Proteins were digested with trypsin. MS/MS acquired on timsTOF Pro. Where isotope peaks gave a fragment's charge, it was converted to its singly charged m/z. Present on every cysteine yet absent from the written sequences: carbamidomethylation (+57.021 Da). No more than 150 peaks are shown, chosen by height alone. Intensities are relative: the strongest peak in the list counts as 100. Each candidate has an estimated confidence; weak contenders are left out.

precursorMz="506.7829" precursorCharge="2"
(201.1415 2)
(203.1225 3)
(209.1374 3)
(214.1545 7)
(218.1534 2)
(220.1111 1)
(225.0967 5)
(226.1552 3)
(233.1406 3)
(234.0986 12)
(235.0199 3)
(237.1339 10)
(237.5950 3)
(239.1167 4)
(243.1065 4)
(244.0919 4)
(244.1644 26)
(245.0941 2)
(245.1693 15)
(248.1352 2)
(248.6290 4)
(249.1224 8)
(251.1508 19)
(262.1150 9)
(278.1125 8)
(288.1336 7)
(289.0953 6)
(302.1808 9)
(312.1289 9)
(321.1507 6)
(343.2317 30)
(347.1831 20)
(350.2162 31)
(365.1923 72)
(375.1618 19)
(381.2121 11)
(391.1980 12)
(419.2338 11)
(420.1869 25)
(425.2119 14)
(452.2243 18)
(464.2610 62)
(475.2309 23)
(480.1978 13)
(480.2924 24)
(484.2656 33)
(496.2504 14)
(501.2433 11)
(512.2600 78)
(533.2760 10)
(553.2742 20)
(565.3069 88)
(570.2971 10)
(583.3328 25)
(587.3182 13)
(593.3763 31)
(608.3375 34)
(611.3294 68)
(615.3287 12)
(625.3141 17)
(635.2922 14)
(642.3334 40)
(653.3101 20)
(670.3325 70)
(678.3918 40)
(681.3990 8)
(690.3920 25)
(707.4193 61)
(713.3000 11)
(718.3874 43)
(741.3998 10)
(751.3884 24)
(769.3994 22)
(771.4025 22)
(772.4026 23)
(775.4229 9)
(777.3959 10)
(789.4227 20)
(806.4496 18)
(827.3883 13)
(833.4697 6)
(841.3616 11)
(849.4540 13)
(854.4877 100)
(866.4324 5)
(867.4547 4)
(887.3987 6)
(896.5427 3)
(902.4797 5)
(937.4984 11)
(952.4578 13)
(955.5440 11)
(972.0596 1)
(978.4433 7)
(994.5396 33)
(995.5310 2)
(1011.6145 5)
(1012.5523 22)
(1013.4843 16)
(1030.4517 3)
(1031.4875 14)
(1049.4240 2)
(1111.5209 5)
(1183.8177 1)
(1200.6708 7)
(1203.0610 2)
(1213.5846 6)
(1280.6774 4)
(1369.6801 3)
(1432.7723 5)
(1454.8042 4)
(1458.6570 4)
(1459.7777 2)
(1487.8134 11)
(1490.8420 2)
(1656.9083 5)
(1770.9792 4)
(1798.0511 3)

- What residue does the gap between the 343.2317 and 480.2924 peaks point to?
  The gap equals 137.0607 and corresponds to histidine (H), which has a residue mass of 137.0589.

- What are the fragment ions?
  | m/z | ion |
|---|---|
| 244.1644 | y2 |
| 343.2317 | y3 |
| 480.2924 | y4 |
| 593.3763 | y5 |
| 707.4193 | y6 |
| 854.4877 | y7 |
| 955.5440 | y8 |
| 420.1869 | b4 |
| 533.2760 | b5 |
| 670.3325 | b6 |
| 769.3994 | b7 |
| 226.1552 | y2-H2O |
| 690.3920 | y6-NH3 |
| 419.2338 | y7-NH3^2+ |
| 288.1336 | b3-H2O |
| 653.3101 | b6-NH3 |
| 751.3884 | b7-H2O |
| 425.2119 | b8-NH3^2+ |
| 642.3334 | a6 |
| 741.3998 | a7 |
| 1012.5523 | parent |
| 350.2162 | int. IHV |
| 365.1923 | int. NIH |
| 464.2610 | int. NIHV |
| 512.2600 | int. FNIH |

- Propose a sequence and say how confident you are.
  GTFNIHVPK (prob. 0.99)

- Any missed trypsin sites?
  None present.

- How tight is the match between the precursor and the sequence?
  We calculate m/z 506.7824, so the error is +1.1 ppm.

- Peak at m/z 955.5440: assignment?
  m/z 955.5440 corresponds to y8, i.e. the last 8 residues (TFNIHVPK), charge 1+.

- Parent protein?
  Embigin (Emb, P21995), residues 154 to 162.